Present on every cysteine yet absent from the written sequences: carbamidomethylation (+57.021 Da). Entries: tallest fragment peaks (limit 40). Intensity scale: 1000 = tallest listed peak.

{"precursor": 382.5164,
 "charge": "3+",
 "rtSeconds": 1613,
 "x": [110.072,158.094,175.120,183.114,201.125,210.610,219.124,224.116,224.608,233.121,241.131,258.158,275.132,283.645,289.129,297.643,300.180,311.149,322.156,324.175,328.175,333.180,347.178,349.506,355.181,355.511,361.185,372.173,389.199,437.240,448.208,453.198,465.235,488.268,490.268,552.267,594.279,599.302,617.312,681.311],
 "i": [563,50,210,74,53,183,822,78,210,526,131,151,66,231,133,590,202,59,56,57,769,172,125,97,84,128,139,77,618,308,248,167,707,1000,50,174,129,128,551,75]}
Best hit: RGNHEVMM[Oxidation]R (confidence 0.85) / RGNHEVM[Oxidation]MR (confidence 0.15)
PTMs: oxidation on M8; Formula: C44H76N18O14S2; Precursor mass error: +3.8 ppm; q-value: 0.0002; From protein: Aconitate hydratase (acnA, Q2K397); Protein positions: 713-721; Organism: Rhizobium etli; Stretches of unproven order: R1-N3
What each peak is (best match): 110.072 is imm(H) | 158.094 is y1-17 | 175.120 is y1 | 224.116 is b4-18(2+) | 224.608 is b4-17(2+) | 233.121 is b4(2+) | 258.158 is y2-64 | 289.129 is b5-17(2+) | 297.643 is b5(2+) | 300.180 is a3 | 311.149 is b3-17 | 322.156 is y2 | 328.175 is b3 | 347.178 is b6(2+) | 361.185 is p-64(3+) | 389.199 is y3-64 | 437.240 is a4 | 448.208 is b4-17 | 453.198 is y3 | 465.235 is b4 | 488.268 is y4-64 | 552.267 is y4 | 594.279 is b5 | 617.312 is y5-64 | 681.311 is y5

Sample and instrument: Sample: Rhizobium etli CFN 42. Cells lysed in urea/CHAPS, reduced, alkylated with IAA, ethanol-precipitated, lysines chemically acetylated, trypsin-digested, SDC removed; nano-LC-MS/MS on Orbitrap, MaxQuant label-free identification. Sample details: strain: CFN42; material: bacteroids from root nodules; setting: symbiosis with Phaseolus vulgaris; time: 18 days post-inoculation. Digestion was done with trypsin. Fragmentation was carried out by HCD, with LTQ as the instrument.